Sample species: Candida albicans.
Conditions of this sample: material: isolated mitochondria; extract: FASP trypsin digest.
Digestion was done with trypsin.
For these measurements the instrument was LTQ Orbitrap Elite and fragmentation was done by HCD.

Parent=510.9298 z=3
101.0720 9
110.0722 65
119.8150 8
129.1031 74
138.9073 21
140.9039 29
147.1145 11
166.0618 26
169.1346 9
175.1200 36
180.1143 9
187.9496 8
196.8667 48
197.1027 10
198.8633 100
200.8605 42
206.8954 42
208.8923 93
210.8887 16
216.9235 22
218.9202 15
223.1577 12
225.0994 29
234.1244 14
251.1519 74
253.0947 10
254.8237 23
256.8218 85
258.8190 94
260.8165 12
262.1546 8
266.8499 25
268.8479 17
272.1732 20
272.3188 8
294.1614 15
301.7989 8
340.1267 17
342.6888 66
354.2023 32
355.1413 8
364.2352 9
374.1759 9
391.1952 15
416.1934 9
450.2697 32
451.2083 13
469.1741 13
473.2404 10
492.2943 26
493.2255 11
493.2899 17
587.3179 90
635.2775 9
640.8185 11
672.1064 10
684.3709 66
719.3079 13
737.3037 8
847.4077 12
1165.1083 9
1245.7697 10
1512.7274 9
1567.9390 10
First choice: LHSHDEKPPVSER - high
Chemical formula: C65H103N21O22
Theoretical neutral mass: 1529.7587 Da
Backbone bonds with an ion: 6 of 12
Protein: Dolichyl-phosphate-mannose--protein mannosyltransferase 1 (PMT1, O74189)
Organism: Candida albicans
Neutral mass: 1529.768 Da
Order not shown by the fragments: L1-H2, S3-E6, P9-V10, S11-E12
Fragment matches:
- 110.0722: Imm-H
- 175.1200: y1
- 223.1577: a2
- 251.1519: b2
- 294.1614: y5++
- 340.1267: internal-SHD
- 342.6888: y6++
- 391.1952: y3
- 473.2404: y4-NH3
- 587.3179: y5
- 640.8185: y11++
- 684.3709: y6
- 719.3079: b6
- 847.4077: b7